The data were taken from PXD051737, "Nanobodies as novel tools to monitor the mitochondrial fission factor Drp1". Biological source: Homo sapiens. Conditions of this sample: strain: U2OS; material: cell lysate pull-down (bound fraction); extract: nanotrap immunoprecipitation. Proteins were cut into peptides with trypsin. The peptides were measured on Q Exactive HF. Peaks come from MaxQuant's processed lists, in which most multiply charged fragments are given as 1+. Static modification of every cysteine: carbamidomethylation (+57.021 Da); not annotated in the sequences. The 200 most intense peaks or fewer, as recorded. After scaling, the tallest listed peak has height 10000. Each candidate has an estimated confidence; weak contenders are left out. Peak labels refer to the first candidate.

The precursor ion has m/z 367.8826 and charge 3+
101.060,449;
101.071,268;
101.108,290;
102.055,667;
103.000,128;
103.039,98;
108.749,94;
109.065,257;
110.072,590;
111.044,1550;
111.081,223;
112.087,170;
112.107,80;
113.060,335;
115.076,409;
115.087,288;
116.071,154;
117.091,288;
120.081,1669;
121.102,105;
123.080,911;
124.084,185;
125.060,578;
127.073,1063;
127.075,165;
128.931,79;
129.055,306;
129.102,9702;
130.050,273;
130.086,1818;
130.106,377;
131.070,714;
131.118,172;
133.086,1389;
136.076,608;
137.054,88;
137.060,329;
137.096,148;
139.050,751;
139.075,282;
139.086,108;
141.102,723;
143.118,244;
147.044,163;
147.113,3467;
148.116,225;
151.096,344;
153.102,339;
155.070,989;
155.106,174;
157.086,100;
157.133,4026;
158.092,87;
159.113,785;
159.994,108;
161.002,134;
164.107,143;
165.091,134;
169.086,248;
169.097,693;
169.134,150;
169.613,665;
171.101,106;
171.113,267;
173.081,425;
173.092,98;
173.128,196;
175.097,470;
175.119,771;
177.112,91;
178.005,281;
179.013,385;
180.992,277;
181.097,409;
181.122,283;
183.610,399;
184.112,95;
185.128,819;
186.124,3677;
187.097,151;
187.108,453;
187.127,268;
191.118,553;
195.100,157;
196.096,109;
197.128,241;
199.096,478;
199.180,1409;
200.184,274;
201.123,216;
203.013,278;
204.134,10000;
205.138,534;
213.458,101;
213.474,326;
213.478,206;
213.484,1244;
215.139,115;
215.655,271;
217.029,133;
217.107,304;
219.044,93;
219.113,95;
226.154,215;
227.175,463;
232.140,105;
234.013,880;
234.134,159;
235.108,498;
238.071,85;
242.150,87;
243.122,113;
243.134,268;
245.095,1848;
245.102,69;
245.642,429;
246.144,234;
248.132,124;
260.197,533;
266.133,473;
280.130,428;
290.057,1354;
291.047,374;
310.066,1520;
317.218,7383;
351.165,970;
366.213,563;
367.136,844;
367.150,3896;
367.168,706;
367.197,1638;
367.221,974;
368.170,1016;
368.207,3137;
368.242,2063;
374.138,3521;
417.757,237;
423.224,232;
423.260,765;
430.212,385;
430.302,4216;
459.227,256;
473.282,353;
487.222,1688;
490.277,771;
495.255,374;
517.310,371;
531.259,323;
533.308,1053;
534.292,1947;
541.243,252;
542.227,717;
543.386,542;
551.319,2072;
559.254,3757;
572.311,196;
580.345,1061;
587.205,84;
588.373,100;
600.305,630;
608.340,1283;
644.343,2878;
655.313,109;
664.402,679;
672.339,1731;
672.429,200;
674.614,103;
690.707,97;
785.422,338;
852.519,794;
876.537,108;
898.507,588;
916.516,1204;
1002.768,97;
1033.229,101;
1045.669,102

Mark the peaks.
147.113 y1 | 204.134 y2 | 317.218 y3 | 159.113 y3^2+ | 430.302 y4 | 215.655 y4^2+ | 543.386 y5 | 672.429 y6 | 916.516 y8 | 186.124 b2 | 430.212 b4 | 559.254 b5 | 280.130 b5^2+ | 672.339 b6 | 785.422 b7 | 898.507 b8 | 129.102 y1-18 | 130.086 y1-17 | 187.108 y2-17 | 852.519 y8-64 | 169.097 b2-17 | 133.086 b3-18^2+ | 366.213 b4-64 | 495.255 b5-64 | 541.243 b5-18 | 542.227 b5-17 | 608.340 b6-64 | 655.313 b6-17 | 531.259 a5 | 644.343 a6 | 551.319 parent^2+ | 374.138 PM[+15.9949]E internal | 487.222 PM[+15.9949]EL internal | 600.305 PM[+15.9949]ELI internal | 101.108 imm. K | 102.055 imm. E | 130.106 y1-18 isotope | 148.116 y1 isotope | 187.127 b2 isotope | 205.138 y2 isotope

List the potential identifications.
GKPM[+15.9949]ELIIGK (0.99)